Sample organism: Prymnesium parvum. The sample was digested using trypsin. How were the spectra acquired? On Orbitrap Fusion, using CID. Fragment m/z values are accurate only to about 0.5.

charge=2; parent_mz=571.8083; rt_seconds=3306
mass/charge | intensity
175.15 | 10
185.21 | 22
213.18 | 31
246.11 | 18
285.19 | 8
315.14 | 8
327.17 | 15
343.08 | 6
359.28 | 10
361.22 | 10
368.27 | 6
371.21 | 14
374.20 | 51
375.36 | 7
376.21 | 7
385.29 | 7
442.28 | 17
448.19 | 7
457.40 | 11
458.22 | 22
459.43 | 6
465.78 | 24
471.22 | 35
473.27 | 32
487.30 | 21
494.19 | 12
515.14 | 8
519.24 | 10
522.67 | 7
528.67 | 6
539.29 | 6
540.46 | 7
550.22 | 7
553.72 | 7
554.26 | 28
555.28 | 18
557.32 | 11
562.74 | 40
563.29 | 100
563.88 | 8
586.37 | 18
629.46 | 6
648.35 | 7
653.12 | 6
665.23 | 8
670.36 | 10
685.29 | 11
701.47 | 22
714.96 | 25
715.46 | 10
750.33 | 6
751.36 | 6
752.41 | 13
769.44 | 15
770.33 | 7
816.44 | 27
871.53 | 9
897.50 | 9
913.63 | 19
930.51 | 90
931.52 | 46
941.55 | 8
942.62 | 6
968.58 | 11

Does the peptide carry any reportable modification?
None.

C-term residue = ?
Arginine, R.

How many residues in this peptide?
Residue count: 10.

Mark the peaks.
y1 175.15, y2 246.11, y3 374.20, y4 473.27, y5 586.37, y6 701.47, y7 816.44, y8 930.51, y8^2+ 465.78, b2 213.18, b3 327.17, b4 442.28, b5 557.32, b6 670.36, b7 769.44, b8 897.50, b9 968.58, b5-H2O 539.29, b7-H2O 751.36, b7-NH3 752.41, a2 185.21, precursor-H2O^2+ 563.29, y3 iso1 375.36, b7 iso1 770.33, y8 iso1 931.52

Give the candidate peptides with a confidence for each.
* VLNDDLVQAR 99%

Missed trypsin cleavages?
No.